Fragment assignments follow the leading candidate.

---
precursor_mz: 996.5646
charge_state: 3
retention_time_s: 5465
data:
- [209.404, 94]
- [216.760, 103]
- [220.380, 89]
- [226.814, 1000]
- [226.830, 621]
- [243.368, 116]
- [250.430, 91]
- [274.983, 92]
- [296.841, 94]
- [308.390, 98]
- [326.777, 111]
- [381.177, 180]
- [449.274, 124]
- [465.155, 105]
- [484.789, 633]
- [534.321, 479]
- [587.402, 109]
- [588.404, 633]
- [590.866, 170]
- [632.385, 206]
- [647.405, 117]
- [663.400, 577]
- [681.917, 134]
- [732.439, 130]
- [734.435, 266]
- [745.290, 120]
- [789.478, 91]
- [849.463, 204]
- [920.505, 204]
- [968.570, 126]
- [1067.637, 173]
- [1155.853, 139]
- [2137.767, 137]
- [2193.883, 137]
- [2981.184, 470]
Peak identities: internal PPDA (381.177); b3+ (588.404); y3+ (663.400); y4+ (734.435); y5+ (849.463); y6+ (920.505); b7+ (968.570); b8+ (1067.637)
Top candidate: [+304.2071]-VALPPDAVLTVTLSDASLADAPS[+27.9949]K[+304.2071]
Reliability: tentative, 40%
Neutral mass: 2986.672 Da

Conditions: Cleavage enzyme: trypsin. The mass spectrometer used for acquisition was Orbitrap Fusion Lumos.